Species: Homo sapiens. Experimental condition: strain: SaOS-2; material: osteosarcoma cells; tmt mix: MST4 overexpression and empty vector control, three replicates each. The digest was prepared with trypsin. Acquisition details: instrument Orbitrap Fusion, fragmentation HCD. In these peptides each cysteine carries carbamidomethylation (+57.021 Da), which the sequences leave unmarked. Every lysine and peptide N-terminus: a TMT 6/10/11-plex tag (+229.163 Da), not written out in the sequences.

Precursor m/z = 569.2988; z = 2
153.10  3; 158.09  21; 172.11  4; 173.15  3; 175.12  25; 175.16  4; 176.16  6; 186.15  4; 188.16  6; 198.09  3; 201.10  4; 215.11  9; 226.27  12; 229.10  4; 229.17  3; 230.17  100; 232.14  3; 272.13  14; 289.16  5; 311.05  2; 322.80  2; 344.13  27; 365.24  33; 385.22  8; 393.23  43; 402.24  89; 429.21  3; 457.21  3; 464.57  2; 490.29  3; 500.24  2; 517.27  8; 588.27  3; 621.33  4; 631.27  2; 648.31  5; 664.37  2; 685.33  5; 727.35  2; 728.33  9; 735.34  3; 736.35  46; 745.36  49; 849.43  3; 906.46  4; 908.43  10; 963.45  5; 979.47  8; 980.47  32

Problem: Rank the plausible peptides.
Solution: YPMDLGGR
Reliability: 99%

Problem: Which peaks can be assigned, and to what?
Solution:
m/z 175.12: y1
m/z 232.14: y2
m/z 289.16: y3
m/z 402.24: y4
m/z 517.27: y5
m/z 648.31: y6
m/z 745.36: y7
m/z 393.23: b1
m/z 490.29: b2
m/z 621.33: b3
m/z 736.35: b4
m/z 849.43: b5
m/z 906.46: b6
m/z 158.09: y1-NH3
m/z 215.11: y2-NH3
m/z 272.13: y3-NH3
m/z 385.22: y4-NH3
m/z 500.24: y5-NH3
m/z 727.35: y7-H2O
m/z 728.33: y7-NH3
m/z 365.24: a1
m/z 201.10: int(PM-CO)
m/z 229.10: int(PM)
m/z 344.13: int(PMD)
m/z 230.17: intact tag

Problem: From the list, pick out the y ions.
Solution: y1, y2, y3, y4, y5, y6 and y7.

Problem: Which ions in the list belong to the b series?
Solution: b1, b2, b3, b4, b5 and b6.

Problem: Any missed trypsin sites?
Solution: Count: 0.

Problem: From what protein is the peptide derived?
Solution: Derlin-1 (DERL1, Q9BUN8), residues 190 to 197.